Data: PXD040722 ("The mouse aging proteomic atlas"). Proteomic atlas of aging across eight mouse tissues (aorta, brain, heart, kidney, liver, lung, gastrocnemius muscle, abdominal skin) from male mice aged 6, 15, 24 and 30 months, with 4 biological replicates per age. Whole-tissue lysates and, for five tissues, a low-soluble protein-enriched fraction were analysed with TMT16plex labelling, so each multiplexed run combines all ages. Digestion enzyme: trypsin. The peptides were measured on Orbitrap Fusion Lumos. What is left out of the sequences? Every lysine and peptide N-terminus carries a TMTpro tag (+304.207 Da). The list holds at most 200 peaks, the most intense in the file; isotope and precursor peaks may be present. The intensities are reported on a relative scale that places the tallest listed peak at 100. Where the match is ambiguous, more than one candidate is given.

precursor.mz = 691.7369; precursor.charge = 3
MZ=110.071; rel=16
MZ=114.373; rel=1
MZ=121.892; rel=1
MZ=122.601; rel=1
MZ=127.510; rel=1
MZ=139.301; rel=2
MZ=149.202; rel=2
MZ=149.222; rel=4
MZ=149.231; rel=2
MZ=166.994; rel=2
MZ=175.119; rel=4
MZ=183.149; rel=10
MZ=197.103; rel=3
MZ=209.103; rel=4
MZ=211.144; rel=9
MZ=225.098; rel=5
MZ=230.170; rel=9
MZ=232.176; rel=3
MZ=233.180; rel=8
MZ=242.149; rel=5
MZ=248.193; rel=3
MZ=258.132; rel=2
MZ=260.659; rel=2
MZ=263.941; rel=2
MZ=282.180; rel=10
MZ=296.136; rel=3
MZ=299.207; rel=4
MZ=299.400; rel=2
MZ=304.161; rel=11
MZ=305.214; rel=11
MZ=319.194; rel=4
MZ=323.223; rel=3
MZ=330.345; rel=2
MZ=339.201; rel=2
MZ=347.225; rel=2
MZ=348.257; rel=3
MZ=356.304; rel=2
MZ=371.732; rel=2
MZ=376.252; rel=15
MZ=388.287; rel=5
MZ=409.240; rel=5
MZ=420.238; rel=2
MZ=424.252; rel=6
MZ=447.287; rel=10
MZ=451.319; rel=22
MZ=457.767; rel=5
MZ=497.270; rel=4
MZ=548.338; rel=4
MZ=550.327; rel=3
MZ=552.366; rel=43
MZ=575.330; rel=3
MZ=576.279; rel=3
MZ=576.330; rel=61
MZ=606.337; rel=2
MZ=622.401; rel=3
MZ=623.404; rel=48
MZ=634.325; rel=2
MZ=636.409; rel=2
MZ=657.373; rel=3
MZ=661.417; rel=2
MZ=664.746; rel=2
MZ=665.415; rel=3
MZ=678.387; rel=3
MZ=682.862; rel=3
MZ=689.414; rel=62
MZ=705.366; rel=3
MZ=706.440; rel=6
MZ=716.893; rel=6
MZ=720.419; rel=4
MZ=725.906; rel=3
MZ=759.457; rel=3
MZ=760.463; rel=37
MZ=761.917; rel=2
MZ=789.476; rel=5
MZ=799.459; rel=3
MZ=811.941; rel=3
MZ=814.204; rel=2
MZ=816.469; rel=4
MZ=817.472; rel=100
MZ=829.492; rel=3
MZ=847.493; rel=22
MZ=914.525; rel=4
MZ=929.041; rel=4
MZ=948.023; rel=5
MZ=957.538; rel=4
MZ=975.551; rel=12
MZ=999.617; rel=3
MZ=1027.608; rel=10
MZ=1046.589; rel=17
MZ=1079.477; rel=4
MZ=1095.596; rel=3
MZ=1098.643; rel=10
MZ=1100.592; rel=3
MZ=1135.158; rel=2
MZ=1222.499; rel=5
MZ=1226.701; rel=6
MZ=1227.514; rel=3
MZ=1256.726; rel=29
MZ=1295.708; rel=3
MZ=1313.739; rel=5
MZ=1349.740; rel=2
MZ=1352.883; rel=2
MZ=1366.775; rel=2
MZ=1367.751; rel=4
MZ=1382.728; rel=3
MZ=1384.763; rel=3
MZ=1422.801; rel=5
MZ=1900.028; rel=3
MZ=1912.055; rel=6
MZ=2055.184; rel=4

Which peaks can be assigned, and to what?
| m/z | ion |
|---|---|
| 451.319 | y1 |
| 552.366 | y2 |
| 623.404 | y3 |
| 760.463 | y4 |
| 847.493 | y5 |
| 424.252 | y5^2 |
| 975.551 | y6 |
| 1046.589 | y7 |
| 1256.726 | y9 |
| 376.252 | b1 |
| 447.287 | b2 |
| 576.330 | b3 |
| 689.414 | b4 |
| 817.472 | b5 |
| 914.525 | b6 |
| 1027.608 | b7 |
| 1098.643 | b8 |
| 1226.701 | b9 |
| 1313.739 | b10 |
| 725.906 | b11^2 |
| 811.941 | b13^2 |
| 371.732 | y4-H2O^2 |
| 829.492 | y5-H2O |
| 957.538 | y6-H2O |
| 1366.775 | y10-H2O |
| 1367.751 | y10-NH3 |
| 799.459 | b5-H2O |
| 716.893 | b11-H2O^2 |
| 348.257 | a1 |
| 548.338 | a3 |
| 661.417 | a4 |
| 789.476 | a5 |
| 999.617 | a7 |
| 183.149 | PL-CO internal |
| 197.103 | SH-CO internal |
| 209.103 | HA internal |
| 211.144 | PL internal |
| 225.098 | SH internal |
| 242.149 | IQ internal |
| 282.180 | PLA internal |
| 296.136 | SHA internal |
| 339.201 | IQP internal |
| 497.270 | PLAQS internal |
| 634.325 | PLAQSH internal |
| 110.071 | imm(H) |
| 305.214 | cleaved tag |

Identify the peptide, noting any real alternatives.
AAEIQPLAQSHATK
ID confidence: firm
Alternative assignments: none close

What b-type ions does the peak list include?
b1, b2, b3, b4, b5, b6, b7, b8, b9, b10, b11 and b13.

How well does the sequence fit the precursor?
Theoretical m/z = 691.7365, thus error = +0.6 ppm.

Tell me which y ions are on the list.
y1, y2, y3, y4, y5, y6, y7 and y9.